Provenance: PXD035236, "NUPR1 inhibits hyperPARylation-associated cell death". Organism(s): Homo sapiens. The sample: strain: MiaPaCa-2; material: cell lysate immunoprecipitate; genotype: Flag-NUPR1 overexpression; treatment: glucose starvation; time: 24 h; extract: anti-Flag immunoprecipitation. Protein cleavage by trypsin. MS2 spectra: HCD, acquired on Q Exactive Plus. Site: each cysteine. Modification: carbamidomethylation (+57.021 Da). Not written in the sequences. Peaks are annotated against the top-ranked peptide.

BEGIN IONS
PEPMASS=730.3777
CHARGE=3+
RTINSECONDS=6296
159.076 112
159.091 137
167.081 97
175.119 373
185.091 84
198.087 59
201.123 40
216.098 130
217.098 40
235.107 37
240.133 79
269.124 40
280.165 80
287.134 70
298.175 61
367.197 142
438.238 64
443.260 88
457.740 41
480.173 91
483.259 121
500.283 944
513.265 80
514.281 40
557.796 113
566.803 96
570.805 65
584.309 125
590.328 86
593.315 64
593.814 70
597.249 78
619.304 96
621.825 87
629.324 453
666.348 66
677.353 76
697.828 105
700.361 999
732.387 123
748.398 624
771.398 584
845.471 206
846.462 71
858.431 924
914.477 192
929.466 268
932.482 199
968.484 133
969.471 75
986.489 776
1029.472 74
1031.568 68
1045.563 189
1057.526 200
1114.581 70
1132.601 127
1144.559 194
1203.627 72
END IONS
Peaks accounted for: y1 175.119, y4 500.283, y5 629.324, y6 700.361, y7 771.398, y8 858.431, y9 929.466, y10 986.489, y11 1057.526, y12 1144.559, b4 443.260, b5 590.328, b7 748.398, b9 932.482, b10 1045.563, b11 1132.601, b11^2 566.803, b12 1203.627, b14^2 666.348, y4-17 483.259, y10-18 968.484, y10-17 969.471, b2-17 240.133, b9-18 914.477, b9-18^2 457.740, b10-18^2 514.281, b11-18 1114.581, b11-18^2 557.796, b12-18^2 593.315, b13-18^2 621.825, internal SA 159.076, internal PS-18 167.081, internal PS 185.091, internal QS-18 198.087, internal SL 201.123, internal QS 216.098, internal FS-18 217.098, internal FS 235.107, internal PSL-18 280.165, internal SAGA 287.134, internal PSL 298.175, internal PSLSAG 513.265, b12-18^2 iso1 593.814
Best match: KQSVFSAPSLSAGASAAEPLDR, near certain, 99%
Mods: none | Chemical formula: C94H153N27O33 | Precursor mass error: -0.5 ppm | Share of listed intensity explained: 86% | Protein: Inositol 1,4,5-trisphosphate-gated calcium channel ITPR3 (ITPR3, Q14573) | Measured neutral mass: 2188.111 Da